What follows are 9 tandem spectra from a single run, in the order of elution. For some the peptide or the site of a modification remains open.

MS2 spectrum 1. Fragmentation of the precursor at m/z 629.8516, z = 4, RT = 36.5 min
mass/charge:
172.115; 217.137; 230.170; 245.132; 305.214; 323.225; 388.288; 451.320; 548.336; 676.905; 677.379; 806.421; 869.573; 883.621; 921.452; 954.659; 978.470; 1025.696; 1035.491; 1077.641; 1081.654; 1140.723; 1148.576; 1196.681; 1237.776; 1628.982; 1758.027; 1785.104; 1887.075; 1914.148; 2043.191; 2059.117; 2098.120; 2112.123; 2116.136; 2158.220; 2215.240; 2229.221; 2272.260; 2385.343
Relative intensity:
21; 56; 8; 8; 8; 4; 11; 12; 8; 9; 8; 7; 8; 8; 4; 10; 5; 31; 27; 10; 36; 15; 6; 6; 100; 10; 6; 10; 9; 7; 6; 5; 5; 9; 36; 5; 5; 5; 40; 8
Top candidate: MLGGDEEK(tmtpro)DPDAAK(tmtpro)K(tmtpro) - confident, 99%
Bonds covered: 14 of 14; Source protein: Complexin-1 (Cplx1, P63041)
Interpreted peaks: a2 (217.137), b2 (245.132), whole tag (305.214), y1 (451.320), int K(tmtpro)D (548.336), y7^2 (676.905), int EK(tmtpro)D (677.379), int DEEK(tmtpro) (806.421), y2 (883.621), y3 (954.659), y4 (1025.696), y5 (1140.723), y6 (1237.776), y8 (1785.104), y9 (1914.148), y10 (2043.191), y11 (2158.220), y12 (2215.240), y13 (2272.260), y14 (2385.343)

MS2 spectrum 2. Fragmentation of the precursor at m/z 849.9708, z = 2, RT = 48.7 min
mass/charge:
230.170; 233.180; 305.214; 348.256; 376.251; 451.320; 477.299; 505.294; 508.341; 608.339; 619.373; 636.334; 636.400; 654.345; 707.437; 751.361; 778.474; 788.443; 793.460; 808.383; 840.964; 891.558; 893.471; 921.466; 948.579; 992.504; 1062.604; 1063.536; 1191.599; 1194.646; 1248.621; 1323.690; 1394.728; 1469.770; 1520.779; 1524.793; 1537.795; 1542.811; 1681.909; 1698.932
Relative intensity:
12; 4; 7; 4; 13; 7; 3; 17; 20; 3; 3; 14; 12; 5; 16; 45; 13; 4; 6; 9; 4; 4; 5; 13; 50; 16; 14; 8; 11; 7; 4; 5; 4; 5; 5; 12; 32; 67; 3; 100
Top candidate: (tmtpro)-AEMN(deam)GLAAQGK(tmtpro) - confident, 99%
Bonds covered: 10 of 10; Source protein: Fructose-bisphosphate aldolase C (Aldoc, P09117)
Interpreted peaks: whole tag (305.214), a1 (348.256), b1 (376.251), y1 (451.320), a2 (477.299), b2 (505.294), y2 (508.341), a3 (608.339), y3-NH3 (619.373), b3 (636.334), y3 (636.400), y4 (707.437), b4 (751.361), y5 (778.474), b5 (808.383), parent-H2O^2 (840.964), y6 (891.558), a6 (893.471), b6 (921.466), y7 (948.579), b7 (992.504), b8 (1063.536), b9 (1191.599), y9 (1194.646), b10 (1248.621), y10 (1323.690), parent (1698.932)

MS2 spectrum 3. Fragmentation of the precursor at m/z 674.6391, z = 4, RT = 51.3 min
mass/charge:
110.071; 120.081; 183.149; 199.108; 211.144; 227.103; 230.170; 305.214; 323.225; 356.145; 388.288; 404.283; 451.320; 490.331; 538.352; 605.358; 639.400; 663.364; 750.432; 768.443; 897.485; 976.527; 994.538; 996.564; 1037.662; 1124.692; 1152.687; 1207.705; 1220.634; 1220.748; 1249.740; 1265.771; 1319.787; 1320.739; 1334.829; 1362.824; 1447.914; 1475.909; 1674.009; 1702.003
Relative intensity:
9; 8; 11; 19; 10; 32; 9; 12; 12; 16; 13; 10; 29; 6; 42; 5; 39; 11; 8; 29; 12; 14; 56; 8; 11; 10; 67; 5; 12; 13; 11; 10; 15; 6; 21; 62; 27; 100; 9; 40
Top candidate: DK(tmtpro)DGK(tmtpro)PLLPEPEETSK(tmtpro) - confident, 99%
Bonds covered: 11 of 15; Source protein: Calpastatin (Cast, P27321)
Interpreted peaks: int PL-CO (183.149), int PE-CO (199.108), int PL (211.144), int PE (227.103), whole tag (305.214), int EPE (356.145), y1 (451.320), int GK(tmtpro) (490.331), y2 (538.352), int K(tmtpro)DG (605.358), y3 (639.400), b3 (663.364), y4-H2O (750.432), y4 (768.443), y5 (897.485), y6-H2O (976.527), y6 (994.538), int K(tmtpro)DGK(tmtpro) (1037.662), a5 (1124.692), b5 (1152.687), y8 (1220.634), b6 (1249.740), a7 (1334.829), b7 (1362.824), a8 (1447.914), b8 (1475.909), a10 (1674.009), b10 (1702.003)

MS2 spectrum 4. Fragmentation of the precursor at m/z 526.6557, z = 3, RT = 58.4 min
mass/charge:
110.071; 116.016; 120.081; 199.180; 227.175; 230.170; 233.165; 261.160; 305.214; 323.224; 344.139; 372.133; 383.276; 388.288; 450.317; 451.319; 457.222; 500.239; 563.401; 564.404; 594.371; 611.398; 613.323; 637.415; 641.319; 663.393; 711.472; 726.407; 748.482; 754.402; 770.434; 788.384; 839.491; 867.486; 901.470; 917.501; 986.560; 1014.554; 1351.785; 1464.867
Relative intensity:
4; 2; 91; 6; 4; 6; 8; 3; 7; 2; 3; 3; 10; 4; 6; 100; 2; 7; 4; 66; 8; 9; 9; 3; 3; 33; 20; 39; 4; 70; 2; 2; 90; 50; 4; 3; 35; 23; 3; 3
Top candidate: ILRPGGC(cam)LFLK(tmtpro) - confident, 99%
Bonds covered: 8 of 10; Source protein: Anamorsin (Ciapin1, Q5XID1)
Interpreted peaks: Imm-F (120.081), a2 (199.180), b2 (227.175), int LF-CO (233.165), int LF (261.160), whole tag (305.214), int PGGC(cam) (372.133), b3 (383.276), y1 (451.319), y2 (564.404), b6 (594.371), y3 (711.472), a7 (726.407), b7 (754.402), a8 (839.491), b8 (867.486), a9 (986.560), b9 (1014.554), y9 (1351.785), y10 (1464.867)

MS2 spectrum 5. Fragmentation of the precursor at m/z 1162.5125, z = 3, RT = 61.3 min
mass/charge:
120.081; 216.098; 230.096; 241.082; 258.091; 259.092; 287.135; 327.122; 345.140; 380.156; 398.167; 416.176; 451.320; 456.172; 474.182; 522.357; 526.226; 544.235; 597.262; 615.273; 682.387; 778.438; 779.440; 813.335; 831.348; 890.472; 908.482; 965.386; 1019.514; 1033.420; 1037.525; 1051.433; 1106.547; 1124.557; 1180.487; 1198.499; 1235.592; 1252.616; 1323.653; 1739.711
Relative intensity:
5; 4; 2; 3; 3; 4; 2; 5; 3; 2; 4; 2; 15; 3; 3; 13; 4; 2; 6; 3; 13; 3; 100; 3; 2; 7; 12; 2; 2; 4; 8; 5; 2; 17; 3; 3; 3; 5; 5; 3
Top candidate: EGTQQASEGYFSQSQEEEFAQSEEPC(cam)AK(tmtpro) - confident, 99%
Bonds covered: 15 of 27; Source protein: Drebrin (Dbn1, Q07266)
Interpreted peaks: Imm-F (120.081), int SQ (216.098), int PC(cam)-CO (230.096), int EE-H2O (241.082), int PC(cam) (258.091), int EE (259.092), int GTQ (287.135), int SQE (345.140), b4-H2O (398.167), b4 (416.176), y1 (451.320), int SQEE (474.182), y2 (522.357), b5-H2O (526.226), b5 (544.235), b6-H2O (597.262), b6 (615.273), y3 (682.387), y4 (779.440), b8-H2O (813.335), b8 (831.348), y5-H2O (890.472), y5 (908.482), y6-H2O (1019.514), b10-H2O (1033.420), y6 (1037.525), b10 (1051.433), y7-H2O (1106.547), y7 (1124.557), b11-H2O (1180.487), b11 (1198.499), y8-NH3 (1235.592), y8 (1252.616), y9 (1323.653), b16-H2O (1739.711)

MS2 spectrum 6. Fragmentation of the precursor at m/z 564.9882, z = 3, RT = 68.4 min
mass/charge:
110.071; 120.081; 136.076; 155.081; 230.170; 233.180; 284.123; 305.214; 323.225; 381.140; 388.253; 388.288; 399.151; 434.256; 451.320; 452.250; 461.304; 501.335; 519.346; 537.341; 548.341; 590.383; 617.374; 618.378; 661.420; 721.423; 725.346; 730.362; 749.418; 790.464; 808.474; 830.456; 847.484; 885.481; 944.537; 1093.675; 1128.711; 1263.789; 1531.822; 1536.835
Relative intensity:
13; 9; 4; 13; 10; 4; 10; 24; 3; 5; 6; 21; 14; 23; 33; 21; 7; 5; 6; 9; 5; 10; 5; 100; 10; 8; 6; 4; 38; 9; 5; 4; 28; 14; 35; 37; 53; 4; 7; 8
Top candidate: (tmtpro)-ELAMPGED(-h2o)LK(tmtpro) - likely, 80% / (tmtpro)-ELAMPGE(-h2o)DLK(tmtpro) - unlikely, 5% / anything else - unlikely, 15%
Interpreted peaks (first sequence): int PG (155.081), int PGE (284.123), whole tag (305.214), int PGED(-h2o) (381.140), b1 (434.256), y1 (451.320), a2 (519.346), a3 (590.383), b3 (618.378), y3 (661.420), a4 (721.423), b4 (749.418), y4 (790.464), y5-NH3 (830.456), y5 (847.484), b6-H2O (885.481), y6 (944.537)

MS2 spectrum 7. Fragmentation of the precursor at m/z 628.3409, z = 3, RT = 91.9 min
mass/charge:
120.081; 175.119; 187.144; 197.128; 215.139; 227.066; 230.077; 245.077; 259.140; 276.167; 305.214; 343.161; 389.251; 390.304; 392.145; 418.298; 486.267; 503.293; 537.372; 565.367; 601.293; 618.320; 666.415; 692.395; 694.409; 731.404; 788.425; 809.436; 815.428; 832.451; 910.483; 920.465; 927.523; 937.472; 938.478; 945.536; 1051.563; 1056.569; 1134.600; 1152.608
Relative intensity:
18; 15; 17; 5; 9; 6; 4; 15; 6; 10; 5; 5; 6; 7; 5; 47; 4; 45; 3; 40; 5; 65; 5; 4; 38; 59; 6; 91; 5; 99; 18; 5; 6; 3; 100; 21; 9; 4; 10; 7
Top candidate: (tmtpro)-LFEDELTLDNLTR - confident, 99%
Bonds covered: 12 of 12; Source protein: Mitochondrial proton/calcium exchanger protein (Letm1, Q5XIN6)
Interpreted peaks: Imm-F (120.081), y1 (175.119), int LT-CO (187.144), int LT-H2O (197.128), int LT (215.139), int ED-H2O (227.066), int DN (230.077), int ED (245.077), y2-NH3 (259.140), y2 (276.167), whole tag (305.214), int LDN (343.161), y3 (389.251), a1 (390.304), int FED (392.145), b1 (418.298), y4-NH3 (486.267), y4 (503.293), a2 (537.372), b2 (565.367), y5-NH3 (601.293), y5 (618.320), a3 (666.415), b3 (694.409), y6 (731.404), b4 (809.436), y7-NH3 (815.428), y7 (832.451), a5 (910.483), b5-H2O (920.465), y8-H2O (927.523), b5 (938.478), y8 (945.536), b6 (1051.563), y9-H2O (1056.569), b7-H2O (1134.600), b7 (1152.608)

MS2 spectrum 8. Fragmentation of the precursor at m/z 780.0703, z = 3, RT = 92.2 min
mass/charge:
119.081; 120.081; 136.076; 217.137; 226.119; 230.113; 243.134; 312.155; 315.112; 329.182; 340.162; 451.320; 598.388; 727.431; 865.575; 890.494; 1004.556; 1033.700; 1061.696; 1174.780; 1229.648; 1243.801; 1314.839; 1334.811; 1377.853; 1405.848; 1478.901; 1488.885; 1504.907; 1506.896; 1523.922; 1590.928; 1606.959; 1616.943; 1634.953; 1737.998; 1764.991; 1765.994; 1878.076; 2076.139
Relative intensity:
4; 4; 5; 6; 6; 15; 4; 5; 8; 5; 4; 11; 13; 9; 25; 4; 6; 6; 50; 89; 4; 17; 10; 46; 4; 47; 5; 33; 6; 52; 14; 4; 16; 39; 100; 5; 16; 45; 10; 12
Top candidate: TQVFYDILEPQNYEFK(tmtpro) - probable, 90%
Bonds covered: 7 of 15
Interpreted peaks: Imm-F (120.081), Imm-Y (136.076), b2 (230.113), b3-NH3 (312.155), b3 (329.182), y1 (451.320), y2 (598.388), y3 (727.431), y4 (890.494), y7 (1229.648)

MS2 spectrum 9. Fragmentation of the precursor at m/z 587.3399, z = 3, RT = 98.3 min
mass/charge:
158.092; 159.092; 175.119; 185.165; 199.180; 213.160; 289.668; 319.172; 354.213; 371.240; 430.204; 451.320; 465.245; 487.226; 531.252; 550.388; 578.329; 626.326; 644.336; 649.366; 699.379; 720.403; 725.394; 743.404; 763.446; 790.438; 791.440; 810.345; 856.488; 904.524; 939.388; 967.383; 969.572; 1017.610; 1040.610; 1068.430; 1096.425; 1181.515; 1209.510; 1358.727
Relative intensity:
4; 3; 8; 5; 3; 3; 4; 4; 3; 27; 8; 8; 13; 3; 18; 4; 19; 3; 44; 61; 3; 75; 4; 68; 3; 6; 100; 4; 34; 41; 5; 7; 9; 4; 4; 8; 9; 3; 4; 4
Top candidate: (tmtpro)-C(cam)LAAALIVLT(-h2o)ESGR - possible, 50% / (tmtpro)-C(cam)LAAALIVLTE(-h2o)SGR - possible, 40% / anything else - unlikely, 10%
Interpreted peaks (first sequence): y1-NH3 (158.092), y1 (175.119), int IV-CO (185.165), int IV (213.160), y3 (319.172), y4-H2O (430.204), b1 (465.245), y5 (531.252), b2 (578.329), y6-H2O (626.326), y6 (644.336), b3 (649.366), b4 (720.403), y7-H2O (725.394), y7 (743.404), a5 (763.446), b5 (791.440), y8 (856.488), b6 (904.524), y9 (969.572), b7 (1017.610), y10 (1040.610)

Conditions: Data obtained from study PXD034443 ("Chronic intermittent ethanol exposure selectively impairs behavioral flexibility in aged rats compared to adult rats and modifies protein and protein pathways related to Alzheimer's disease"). Species: Rattus norvegicus. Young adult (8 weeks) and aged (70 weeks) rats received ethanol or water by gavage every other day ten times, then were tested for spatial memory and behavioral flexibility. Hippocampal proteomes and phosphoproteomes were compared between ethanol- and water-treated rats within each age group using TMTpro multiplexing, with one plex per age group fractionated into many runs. Recorded for this sample: material: hippocampus; time: young adult (8 weeks old at start); tmt mix: ethanol gavage and water gavage rats; fraction: 21. Cleaved with trypsin. The mass spectrometer was Q Exactive HF.